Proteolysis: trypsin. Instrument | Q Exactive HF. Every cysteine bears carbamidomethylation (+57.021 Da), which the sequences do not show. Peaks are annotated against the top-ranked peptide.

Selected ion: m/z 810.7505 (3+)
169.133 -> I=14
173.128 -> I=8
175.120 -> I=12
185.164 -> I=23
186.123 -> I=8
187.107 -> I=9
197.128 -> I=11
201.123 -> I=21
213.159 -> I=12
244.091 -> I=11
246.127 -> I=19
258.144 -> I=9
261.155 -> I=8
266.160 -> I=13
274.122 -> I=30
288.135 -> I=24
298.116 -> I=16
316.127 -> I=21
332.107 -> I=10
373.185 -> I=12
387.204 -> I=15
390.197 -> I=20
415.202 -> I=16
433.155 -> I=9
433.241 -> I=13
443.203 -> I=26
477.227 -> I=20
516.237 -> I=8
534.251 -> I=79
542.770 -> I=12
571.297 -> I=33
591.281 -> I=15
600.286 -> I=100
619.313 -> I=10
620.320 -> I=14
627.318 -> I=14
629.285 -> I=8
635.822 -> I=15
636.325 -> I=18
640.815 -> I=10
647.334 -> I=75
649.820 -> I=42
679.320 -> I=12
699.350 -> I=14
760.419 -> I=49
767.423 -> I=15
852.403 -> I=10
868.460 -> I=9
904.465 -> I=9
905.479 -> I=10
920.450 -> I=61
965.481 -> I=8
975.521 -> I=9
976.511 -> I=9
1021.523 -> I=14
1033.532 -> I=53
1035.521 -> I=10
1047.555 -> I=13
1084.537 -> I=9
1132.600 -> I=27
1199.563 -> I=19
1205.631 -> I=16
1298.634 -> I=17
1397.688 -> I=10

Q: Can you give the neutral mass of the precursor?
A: First m/z − 1.00728, then × 3: 2429.230 Da.

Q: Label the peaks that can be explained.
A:
390.197 y3 +NEK
477.227 y4 +S
534.251 y5 +G
647.334 y6 +I
760.419 y7 +I
920.450 y8 +C
1033.532 y9 +L
1132.600 y10 +V
443.203 b4
571.297 b5 +K
767.423 b7 +PV
868.460 b8 +T
1084.537 b10 +TD
542.770 b10 2+
1199.563 b11 +D
600.286 b11 2+
1298.634 b12 +V
649.820 b12 2+
1397.688 b13 +V
699.350 b13 2+
258.144 y2-H2O
516.237 y5-H2O
288.135 b3-H2O
591.281 b11-H2O 2+
640.815 b12-H2O 2+
169.133 int(PV-CO)
173.128 int(VT-CO)
185.164 int(VL-CO)
197.128 int(PV)
201.123 int(VT)
213.159 int(VL)
244.091 int(NE)
246.127 int(LC-CO)
266.160 int(HK)
274.122 int(LC)
332.107 int(TDD)
387.204 int(LCI)
433.155 int(TTDD)

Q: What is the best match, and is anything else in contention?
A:
1) SAFHKPVTTDDVVLCIIGSNEK (99%)

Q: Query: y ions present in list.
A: y3, y4, y5, y6, y7, y8, y9 and y10.

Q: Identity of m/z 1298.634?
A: The signal at m/z 1298.634 corresponds to b12, namely the first 12 residues (SAFHKPVTTDDV), charge 1+.

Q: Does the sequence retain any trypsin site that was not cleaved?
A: No missed cleavages.